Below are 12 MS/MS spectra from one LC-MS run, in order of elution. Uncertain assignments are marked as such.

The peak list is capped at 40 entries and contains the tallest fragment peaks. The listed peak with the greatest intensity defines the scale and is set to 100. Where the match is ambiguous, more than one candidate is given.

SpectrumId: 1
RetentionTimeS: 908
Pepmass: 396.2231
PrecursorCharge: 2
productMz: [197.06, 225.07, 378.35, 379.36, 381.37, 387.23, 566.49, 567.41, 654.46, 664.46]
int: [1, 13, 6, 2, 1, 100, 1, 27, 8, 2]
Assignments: a2 at 197.06, b2 at 225.07, p-H2O++ at 387.23, y5 at 567.41, y6 at 654.46
Ranked matches:
1. HSPTALR[+10.0083] (prob. 50%)

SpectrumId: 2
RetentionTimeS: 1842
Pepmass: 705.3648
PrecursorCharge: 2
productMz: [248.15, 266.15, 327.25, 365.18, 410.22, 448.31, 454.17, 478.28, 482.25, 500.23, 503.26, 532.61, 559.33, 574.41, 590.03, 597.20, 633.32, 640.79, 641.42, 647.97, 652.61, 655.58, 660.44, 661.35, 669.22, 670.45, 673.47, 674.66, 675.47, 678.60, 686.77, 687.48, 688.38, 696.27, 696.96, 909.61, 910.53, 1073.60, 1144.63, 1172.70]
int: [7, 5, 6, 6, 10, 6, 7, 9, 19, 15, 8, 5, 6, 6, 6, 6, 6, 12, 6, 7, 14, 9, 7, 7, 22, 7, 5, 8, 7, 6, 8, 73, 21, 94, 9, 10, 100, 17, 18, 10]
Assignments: b2-H2O at 248.15, b4-H2O at 482.25, b4 at 500.23, y12++ at 640.79, p-H2O++ at 696.27, b8-NH3 at 909.61, y9 at 910.53, y10 at 1073.60, y11 at 1144.63
Ranked matches:
1. EK[+8.0142]AYPSELSGGQK[+8.0142] (prob. 85%)

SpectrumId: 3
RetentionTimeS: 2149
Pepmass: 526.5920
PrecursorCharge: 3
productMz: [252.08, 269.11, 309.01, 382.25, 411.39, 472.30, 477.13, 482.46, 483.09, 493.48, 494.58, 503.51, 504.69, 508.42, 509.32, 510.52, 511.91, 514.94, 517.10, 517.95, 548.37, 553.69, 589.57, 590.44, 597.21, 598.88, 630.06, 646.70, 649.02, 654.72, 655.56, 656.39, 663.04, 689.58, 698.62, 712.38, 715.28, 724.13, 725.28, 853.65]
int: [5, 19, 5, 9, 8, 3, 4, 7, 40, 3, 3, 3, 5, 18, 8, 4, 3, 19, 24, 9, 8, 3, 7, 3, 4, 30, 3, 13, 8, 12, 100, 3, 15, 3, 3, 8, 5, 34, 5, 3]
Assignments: b2 at 269.11, b3 at 382.25, y4 at 472.30, b4 or y12+++ at 483.09, y9++ at 548.37, b9++ at 553.69, b5 at 597.21, y10++ at 598.88, y11-H2O++ or y11-NH3++ at 646.70, y11++ at 655.56, b11++ at 663.04, b12++ at 712.38, y12++ at 724.13
Ranked matches:
1. MHITNQEHDAFVK[+8.0142] (prob. 99%)

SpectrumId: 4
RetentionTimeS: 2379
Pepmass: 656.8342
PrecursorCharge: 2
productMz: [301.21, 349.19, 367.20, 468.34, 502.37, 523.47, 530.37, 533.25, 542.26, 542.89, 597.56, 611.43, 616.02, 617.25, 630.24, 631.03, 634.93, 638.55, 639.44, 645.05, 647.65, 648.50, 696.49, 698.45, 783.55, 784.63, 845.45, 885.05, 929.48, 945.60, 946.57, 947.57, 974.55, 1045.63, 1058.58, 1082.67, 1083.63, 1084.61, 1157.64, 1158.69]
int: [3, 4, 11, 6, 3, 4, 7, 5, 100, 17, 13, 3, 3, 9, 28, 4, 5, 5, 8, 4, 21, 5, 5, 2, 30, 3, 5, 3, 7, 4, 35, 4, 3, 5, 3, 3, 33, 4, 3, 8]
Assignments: b3-H2O at 349.19, b3 at 367.20, y4 at 468.34, a4 at 502.37, b4 at 530.37, y9++ at 542.26, y10-H2O++ or y5 at 597.56, b5 at 617.25, p-H2O++ at 647.65, y6 at 696.49, b6-H2O at 698.45, y7 at 783.55, y7 13C at 784.63, b7 at 845.45, y8-NH3 at 929.48, y8 at 946.57, y8 13C at 947.57, b8 at 974.55, b9 at 1045.63, y9 at 1083.63, y9 13C at 1084.61, b10 at 1158.69
Ranked matches:
1. TQHYSVEEAIK[+8.0142] (prob. 99%)

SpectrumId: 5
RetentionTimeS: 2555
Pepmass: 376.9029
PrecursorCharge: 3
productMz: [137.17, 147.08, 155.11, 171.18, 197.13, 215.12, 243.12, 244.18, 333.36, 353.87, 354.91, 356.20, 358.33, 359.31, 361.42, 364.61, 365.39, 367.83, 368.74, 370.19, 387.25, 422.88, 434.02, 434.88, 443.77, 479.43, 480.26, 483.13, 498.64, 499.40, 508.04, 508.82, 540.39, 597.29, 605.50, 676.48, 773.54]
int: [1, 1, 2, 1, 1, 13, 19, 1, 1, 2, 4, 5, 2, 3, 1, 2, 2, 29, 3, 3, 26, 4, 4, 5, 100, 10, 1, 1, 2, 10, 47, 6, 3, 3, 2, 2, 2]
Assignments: a2 at 215.12, b2 at 243.12, b3 at 356.20, y7++ or y3-NH3 at 387.25, y8-H2O++ at 434.88, y8++ at 443.77, y9-H2O++ at 499.40, y9++ at 508.04, y7 at 773.54
Ranked matches:
1. LELPASNIK[+8.0142]K[+8.0142] (prob. 99%)

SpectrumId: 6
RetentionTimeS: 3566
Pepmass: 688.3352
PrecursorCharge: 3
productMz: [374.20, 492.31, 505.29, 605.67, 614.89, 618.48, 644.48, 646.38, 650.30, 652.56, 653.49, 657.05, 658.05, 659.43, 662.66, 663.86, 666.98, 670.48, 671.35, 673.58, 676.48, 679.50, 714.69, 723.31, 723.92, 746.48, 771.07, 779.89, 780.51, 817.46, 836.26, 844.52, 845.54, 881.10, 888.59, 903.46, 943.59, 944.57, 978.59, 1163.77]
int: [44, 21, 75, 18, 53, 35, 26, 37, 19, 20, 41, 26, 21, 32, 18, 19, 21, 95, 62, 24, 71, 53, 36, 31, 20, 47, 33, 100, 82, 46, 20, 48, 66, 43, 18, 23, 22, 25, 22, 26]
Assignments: y3 at 374.20, b11-H2O++ at 492.31, y4 at 505.29, b14-H2O++ at 614.89, y5 at 618.48, b6 at 644.48, y13++ at 646.38, b15-H2O++ at 650.30, b15++ at 659.43, b16-H2O++ at 714.69, b16++ at 723.31, y6 at 746.48, b17-H2O++ at 771.07, b17++ at 779.89, y7 at 817.46, b18++ at 845.54, b19++ at 881.10, y8 at 888.59, y19++ at 903.46, b10 at 944.57
Ranked matches:
1. [+57.0215]-LSNGNTAGATGSSAAQIMAQR (prob. 70%)

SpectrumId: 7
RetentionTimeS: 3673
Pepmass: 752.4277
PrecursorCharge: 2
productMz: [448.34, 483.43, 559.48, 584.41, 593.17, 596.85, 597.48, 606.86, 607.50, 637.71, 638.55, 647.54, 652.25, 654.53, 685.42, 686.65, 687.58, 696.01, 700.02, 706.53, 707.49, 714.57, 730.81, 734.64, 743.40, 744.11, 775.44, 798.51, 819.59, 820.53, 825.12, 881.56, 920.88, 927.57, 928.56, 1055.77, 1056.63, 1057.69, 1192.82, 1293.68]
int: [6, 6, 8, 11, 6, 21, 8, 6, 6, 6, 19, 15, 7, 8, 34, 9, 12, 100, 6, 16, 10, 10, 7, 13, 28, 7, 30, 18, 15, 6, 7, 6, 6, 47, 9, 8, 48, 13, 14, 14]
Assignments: b4 at 448.34, y4 at 483.43, b5-H2O at 559.48, y5 at 584.41, y10++ at 596.85, y11-H2O++ at 638.55, y11++ at 647.54, y6 at 685.42, y12++ at 696.01, b6 at 706.53, p-H2O++ at 743.40, y7 at 798.51, b7 at 819.59, b7 13C at 820.53, y8 at 927.57, y8 13C at 928.56, y9 at 1056.63, y9 13C at 1057.69, y10 at 1192.82, y11 at 1293.68
Ranked matches:
1. IPTK[+8.0142]EEITTAINR[+10.0083] (prob. 99%)

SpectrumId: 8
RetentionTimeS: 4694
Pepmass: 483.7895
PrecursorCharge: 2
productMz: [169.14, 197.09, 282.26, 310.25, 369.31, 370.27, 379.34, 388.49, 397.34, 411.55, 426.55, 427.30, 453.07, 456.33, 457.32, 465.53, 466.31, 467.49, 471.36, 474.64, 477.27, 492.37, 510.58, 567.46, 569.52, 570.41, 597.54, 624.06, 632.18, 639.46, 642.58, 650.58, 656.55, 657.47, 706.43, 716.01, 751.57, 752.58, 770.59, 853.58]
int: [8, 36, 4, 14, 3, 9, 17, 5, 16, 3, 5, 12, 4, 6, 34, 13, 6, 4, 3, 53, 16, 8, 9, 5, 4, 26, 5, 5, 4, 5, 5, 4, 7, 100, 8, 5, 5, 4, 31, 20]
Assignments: none
Ranked matches: no reliable match

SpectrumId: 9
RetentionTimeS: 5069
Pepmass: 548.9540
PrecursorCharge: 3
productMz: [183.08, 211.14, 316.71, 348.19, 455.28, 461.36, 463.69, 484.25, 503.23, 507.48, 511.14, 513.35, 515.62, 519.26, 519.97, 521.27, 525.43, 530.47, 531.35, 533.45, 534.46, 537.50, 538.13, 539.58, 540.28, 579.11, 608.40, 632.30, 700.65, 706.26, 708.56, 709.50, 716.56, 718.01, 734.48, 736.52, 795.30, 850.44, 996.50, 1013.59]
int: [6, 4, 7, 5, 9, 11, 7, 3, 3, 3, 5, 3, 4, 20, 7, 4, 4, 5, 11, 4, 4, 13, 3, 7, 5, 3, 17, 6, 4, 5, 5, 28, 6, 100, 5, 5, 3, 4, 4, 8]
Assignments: b2 at 211.14, b6++ at 316.71, y3 at 348.19, b8++ at 455.28, y4 at 461.36, y8++ at 507.48, b5 or b9++ at 519.26, y5 at 608.40, y12++ at 718.01, y6 at 736.52, y7 at 850.44, y8-NH3 at 996.50, y8 at 1013.59
Ranked matches:
1. [+26.0157]-ALGNHIYNQFINSK (prob. 80%)

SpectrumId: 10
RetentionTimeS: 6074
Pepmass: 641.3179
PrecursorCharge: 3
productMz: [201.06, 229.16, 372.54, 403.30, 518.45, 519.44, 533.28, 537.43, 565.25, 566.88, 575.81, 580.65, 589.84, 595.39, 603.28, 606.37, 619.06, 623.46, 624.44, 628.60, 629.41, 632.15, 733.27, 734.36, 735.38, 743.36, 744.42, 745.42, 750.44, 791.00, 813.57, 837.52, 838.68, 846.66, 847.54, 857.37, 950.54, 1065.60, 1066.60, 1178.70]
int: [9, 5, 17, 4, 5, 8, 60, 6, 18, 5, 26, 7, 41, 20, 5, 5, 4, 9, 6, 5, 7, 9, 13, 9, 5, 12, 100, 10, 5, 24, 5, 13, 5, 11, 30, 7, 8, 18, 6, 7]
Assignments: a2 at 201.06, b2 at 229.16, y3 at 403.30, y4 at 518.45, b9++ at 533.28, b10++ at 589.84, y15+++ at 603.28, y12++ at 733.27, y6 at 744.42, y6 13C at 745.42, y13++ at 791.00, b7 at 813.57, y14++ at 847.54, y7 at 857.37, b9 at 1065.60, b9 13C at 1066.60, b10 at 1178.70
Ranked matches:
1. DILDGK[+8.0142]YDHIPEDAFR[+10.0083] (prob. 99%)

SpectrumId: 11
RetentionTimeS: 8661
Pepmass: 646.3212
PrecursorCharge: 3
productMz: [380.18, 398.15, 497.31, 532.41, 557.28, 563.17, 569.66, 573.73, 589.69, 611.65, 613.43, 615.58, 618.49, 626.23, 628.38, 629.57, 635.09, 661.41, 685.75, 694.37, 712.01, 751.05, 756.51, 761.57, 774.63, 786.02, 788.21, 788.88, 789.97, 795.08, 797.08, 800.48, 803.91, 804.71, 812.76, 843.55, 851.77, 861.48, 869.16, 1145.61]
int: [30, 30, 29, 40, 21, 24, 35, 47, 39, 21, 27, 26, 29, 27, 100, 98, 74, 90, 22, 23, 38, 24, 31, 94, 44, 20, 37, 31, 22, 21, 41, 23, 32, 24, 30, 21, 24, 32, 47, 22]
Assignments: b5-H2O at 398.15, b6-H2O at 497.31, y5 at 532.41, y10++ at 569.66, y6 at 661.41, b14-H2O++ at 694.37, y13++ at 712.01, y14++ at 761.57, y7 at 774.63, b16-H2O++ at 795.08, y15++ at 797.08, b9 at 800.48, b16++ at 803.91, y8-H2O at 843.55, y8 at 861.48, y17++ at 869.16, b12-H2O at 1145.61
Ranked matches:
1. EAGSAVDAVFESIQ[+0.9840]NSLAK (prob. 75%)
2. EAGSAVDAVFESIQN[+0.9840]SLAK (prob. 20%)
The fragments leave the site open.

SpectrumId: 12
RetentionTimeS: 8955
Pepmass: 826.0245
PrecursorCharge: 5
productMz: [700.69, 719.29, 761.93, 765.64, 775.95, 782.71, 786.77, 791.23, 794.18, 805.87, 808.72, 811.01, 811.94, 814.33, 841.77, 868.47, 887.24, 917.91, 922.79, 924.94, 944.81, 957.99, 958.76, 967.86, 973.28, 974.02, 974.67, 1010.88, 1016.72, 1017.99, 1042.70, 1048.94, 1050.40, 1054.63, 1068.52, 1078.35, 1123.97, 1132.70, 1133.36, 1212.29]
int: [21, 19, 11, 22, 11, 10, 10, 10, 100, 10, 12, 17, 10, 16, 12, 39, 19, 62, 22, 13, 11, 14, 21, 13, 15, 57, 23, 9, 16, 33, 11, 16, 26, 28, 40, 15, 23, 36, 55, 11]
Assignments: y14++ at 794.18, b19++ at 1050.40, b21-H2O++ at 1133.36, b23-H2O++ at 1212.29
Ranked matches:
1. THLSDLDIANQSTLQPIK[+8.0142]DIAASVGISEDALEPYGHYK[+8.0142] (prob. 80%)

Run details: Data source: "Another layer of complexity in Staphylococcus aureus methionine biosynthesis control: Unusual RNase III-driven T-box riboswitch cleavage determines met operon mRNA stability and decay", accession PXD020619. The sample was obtained from Staphylococcus aureus subsp. aureus str. Newman. Cleaved with trypsin. Ions fragmented via CID. The fragment scans are low resolution (about ±0.5 m/z).